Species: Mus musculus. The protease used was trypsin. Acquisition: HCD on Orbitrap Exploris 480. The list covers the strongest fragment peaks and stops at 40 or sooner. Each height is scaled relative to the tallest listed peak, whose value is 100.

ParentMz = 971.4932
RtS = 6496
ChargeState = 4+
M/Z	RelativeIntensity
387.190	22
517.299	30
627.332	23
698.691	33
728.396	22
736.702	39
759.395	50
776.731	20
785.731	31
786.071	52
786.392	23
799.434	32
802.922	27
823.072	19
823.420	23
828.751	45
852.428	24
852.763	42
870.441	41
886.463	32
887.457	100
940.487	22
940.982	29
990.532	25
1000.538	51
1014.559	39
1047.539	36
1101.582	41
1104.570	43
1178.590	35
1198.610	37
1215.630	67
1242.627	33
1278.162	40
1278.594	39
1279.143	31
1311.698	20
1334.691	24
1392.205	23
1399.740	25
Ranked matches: {"RELDTIASKPAGEHVFQVDNFEALNTIQNQLQEK": 0.99}
Calculated mass: 3881.9548 Da
Cleavages seen: 17 of 33
Stretches of unproven order: R1-I6, P10-V15, F16-Q17, V18-D19, N29-Q30, L31-K34
Ions assigned: 387.19 y3-NH3, 517.30 y4, 627.33 b17 3+, 698.69 b19 3+, 728.40 b6, 736.70 b20 3+, 759.40 y6, 785.73 b21 3+, 786.07 b21 3+ 13C, 799.43 b7, 802.92 b15 2+, 828.75 b22 3+, 852.43 b23 3+, 852.76 b23 3+ 13C, 870.44 y7-NH3, 886.46 b8, 887.46 y7, 940.49 b17 2+, 940.98 b17 2+ 13C, 1000.54 y8, 1014.56 b9, 1047.54 b19 2+, 1101.58 y9, 1104.57 b20 2+, 1198.61 y10-NH3, 1215.63 y10, 1242.63 b22 2+, 1311.70 y11-NH3, 1334.69 b24 2+, 1399.74 y12